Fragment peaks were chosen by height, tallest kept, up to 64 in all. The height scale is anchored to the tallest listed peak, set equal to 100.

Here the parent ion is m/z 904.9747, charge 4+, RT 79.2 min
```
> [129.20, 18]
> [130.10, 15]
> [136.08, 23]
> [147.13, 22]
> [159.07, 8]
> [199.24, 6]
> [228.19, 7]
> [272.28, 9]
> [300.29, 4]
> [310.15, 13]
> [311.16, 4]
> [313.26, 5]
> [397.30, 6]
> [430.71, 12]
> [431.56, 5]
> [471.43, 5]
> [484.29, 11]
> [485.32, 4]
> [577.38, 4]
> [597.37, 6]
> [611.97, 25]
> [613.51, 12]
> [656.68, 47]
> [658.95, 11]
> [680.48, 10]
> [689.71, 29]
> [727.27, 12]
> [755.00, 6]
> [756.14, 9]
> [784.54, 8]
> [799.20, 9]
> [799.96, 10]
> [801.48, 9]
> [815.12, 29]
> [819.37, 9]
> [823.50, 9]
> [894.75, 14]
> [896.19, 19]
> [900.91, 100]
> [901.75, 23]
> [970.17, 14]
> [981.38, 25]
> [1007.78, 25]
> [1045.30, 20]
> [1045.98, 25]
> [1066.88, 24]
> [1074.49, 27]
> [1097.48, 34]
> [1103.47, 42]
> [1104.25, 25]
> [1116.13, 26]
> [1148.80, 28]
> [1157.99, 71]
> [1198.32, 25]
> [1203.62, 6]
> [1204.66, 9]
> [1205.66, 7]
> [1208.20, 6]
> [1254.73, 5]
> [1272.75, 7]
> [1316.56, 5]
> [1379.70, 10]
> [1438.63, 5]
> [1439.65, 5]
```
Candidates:
- FVDRGERPFVLGPTHEEVITDLIRNELSSYK: confident, 99%
Modifications: none | Formula: C162H254N44O50 | Monoisotopic mass: 3615.8685 Da | Precursor error: +0.3 ppm | Backbone bonds with an ion: 14 of 30 | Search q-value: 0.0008 | Neutral mass: 3615.870 Da | Order not shown by the fragments: F1-R7, P8-V10, G12-E16, T20-D21, I23-E26
Assignments:
```
> [129.20, 18] y1-H2O
> [130.10, 15] ?
> [136.08, 23] immonium Y
> [147.13, 22] y1
> [159.07, 8] ?
> [199.24, 6] y3²⁺
> [228.19, 7] ?
> [272.28, 9] ?
> [300.29, 4] ?
> [310.15, 13] y2
> [311.16, 4] ?
> [313.26, 5] ?
> [397.30, 6] y3
> [430.71, 12] b7²⁺
> [431.56, 5] ?
> [471.43, 5] ?
> [484.29, 11] y4
> [485.32, 4] y4 iso1
> [577.38, 4] ?
> [597.37, 6] y5
> [611.97, 25] y10²⁺
> [613.51, 12] b16³⁺
> [656.68, 47] b17³⁺
> [658.95, 11] b11²⁺
> [680.48, 10] ?
> [689.71, 29] b18³⁺
> [727.27, 12] ?
> [755.00, 6] ?
> [756.14, 9] ?
> [784.54, 8] ?
> [799.20, 9] b21³⁺
> [799.96, 10] ?
> [801.48, 9] ?
> [815.12, 29] ?
> [819.37, 9] ?
> [823.50, 9] ?
> [894.75, 14] ?
> [896.19, 19] ?
> [900.91, 100] precursor-H2O⁴⁺
> [901.75, 23] ?
> [970.17, 14] ?
> [981.38, 25] ?
> [1007.78, 25] b26³⁺
> [1045.30, 20] b27³⁺
> [1045.98, 25] ?
> [1066.88, 24] ?
> [1074.49, 27] y18²⁺ or b28³⁺
> [1097.48, 34] b29-H2O³⁺
> [1103.47, 42] b29³⁺
> [1104.25, 25] ?
> [1116.13, 26] ?
> [1148.80, 28] ?
> [1157.99, 71] b30³⁺
> [1198.32, 25] b21²⁺
> [1203.62, 6] b10
> [1204.66, 9] y10-H2O
> [1205.66, 7] ?
> [1208.20, 6] ?
> [1254.73, 5] b22²⁺
> [1272.75, 7] ?
> [1316.56, 5] b11
> [1379.70, 10] y24²⁺
> [1438.63, 5] y12
> [1439.65, 5] y12 iso1
```

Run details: Proteolysis was carried out with trypsin. Which instrument and fragmentation? Orbitrap Fusion and HCD. MS2 resolution: low (0.5 m/z tolerance).